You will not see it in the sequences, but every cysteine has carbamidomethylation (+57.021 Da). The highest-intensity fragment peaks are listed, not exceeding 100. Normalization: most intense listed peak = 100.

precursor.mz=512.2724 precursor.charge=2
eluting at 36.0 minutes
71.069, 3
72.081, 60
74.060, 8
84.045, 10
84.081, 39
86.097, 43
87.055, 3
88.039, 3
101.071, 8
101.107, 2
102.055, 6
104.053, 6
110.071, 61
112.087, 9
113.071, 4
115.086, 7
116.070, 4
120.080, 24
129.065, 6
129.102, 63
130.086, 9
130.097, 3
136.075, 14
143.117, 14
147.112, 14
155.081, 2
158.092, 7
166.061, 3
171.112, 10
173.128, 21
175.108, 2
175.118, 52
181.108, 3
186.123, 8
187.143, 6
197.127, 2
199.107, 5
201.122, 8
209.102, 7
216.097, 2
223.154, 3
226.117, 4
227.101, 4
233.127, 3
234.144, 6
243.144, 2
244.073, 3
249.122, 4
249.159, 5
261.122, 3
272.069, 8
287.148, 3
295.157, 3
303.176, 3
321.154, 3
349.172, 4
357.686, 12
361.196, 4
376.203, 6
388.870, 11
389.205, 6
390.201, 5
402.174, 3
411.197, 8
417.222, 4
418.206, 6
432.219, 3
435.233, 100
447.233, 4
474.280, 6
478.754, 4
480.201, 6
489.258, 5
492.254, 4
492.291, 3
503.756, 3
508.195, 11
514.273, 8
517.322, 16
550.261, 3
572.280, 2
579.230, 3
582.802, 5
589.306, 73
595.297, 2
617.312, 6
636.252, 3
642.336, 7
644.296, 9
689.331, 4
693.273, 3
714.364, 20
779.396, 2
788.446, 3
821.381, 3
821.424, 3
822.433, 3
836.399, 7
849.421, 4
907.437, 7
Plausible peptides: {"VAFRDPYR": "90%"}
Elemental formula: C47H70N14O12; Calculated monoisotopic mass: 1022.5298 Da; Precursor error: +0.5 ppm; Matched intensity: 41%; Backbone bonds with an ion: 4 of 7; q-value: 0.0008; Species: Sparus aurata; Observed mass: 1022.530 Da; Order not shown by the fragments: V1-A2, F3-R4, P6-Y7
Peak assignments: 72.081 imm. V, 88.039 imm. D, 112.087 imm. R-NH3, 120.080 imm. F, 136.075 imm. Y, 143.117 a2, 158.092 y1-NH3, 171.112 b2, 175.118 y1, 295.157 b5++, 321.154 y2-NH3, 417.222 y3-H2O, 418.206 y3-NH3, 435.233 y3, 474.280 b4, 503.756 parent-NH3++, 550.261 y4, 572.280 b5-NH3, 589.306 b5, 689.331 y5-NH3, 821.424 a7, 822.433 a7 isotope, 836.399 y6-NH3, 849.421 b7, 907.437 y7-NH3

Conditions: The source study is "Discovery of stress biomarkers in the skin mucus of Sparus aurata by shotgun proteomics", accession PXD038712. The sample is from Sparus aurata. Sample conditions: material: skin mucus; treatment: hypoxia. Protease: trypsin. Instrument = Q Exactive.